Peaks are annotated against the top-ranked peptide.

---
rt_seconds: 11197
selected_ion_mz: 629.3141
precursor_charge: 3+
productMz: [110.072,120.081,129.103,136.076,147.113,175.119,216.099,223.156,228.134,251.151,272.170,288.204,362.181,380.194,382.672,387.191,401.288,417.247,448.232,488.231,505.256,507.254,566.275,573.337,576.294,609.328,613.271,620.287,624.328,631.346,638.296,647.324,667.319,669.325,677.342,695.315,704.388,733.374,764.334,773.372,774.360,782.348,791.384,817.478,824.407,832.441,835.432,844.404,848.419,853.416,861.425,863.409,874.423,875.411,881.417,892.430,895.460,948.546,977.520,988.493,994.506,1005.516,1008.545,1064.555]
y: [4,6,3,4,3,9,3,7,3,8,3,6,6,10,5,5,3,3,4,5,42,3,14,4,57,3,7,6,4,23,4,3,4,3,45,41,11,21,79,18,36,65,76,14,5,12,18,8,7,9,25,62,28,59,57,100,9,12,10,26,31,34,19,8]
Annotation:
m/z 110.072: H immonium
m/z 175.119: y1
m/z 216.099: int. TN
m/z 223.156: a2
m/z 251.151: b2
m/z 288.204: y2
m/z 362.181: b3-H2O
m/z 380.194: b3
m/z 382.672: b6-H2O^2
m/z 387.191: y7-H2O^2
m/z 448.232: y3
m/z 488.231: y4-NH3
m/z 505.256: y4
m/z 566.275: b4
m/z 576.294: y5
m/z 667.319: a5
m/z 677.342: y6
m/z 695.315: b5
m/z 764.334: b6-H2O
m/z 773.372: y7-H2O
m/z 774.360: y7-NH3
m/z 782.348: b6
m/z 791.384: y7
m/z 853.416: a7
m/z 863.409: b7-H2O
m/z 874.423: y8-H2O
m/z 875.411: y8-NH3
m/z 881.417: b7
m/z 892.430: y8
m/z 988.493: y9-NH3
m/z 994.506: b8
m/z 1005.516: y9
Peptide call: HIEWESVLTNTAGC[Carbamidomethyl]LR (0.99)
Calculated mass: 1884.9152 Da
Bond coverage: 14 of 15
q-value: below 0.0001
Protein match: Catenin delta-1 (CTNND1, O60716)
Location: 520-535
Species: Homo sapiens
Observed mass: 1884.920 Da

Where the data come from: Species in the dataset: Homo sapiens and Toxoplasma gondii RH. Recorded for this sample: strain: RH AP2XII-1 mAID / AP2XI-2 mAID; material: infected human foreskin fibroblast cells; genotype: AP2XII-1 and AP2XI-2 conditional double knockdown (auxin-inducible degron); treatment: indole-3-acetic acid (AP2 depletion); time: 48 h; medium: DMEM with 10% fetal bovine serum. The digesting enzyme was trypsin. Which instrument? Q Exactive HF.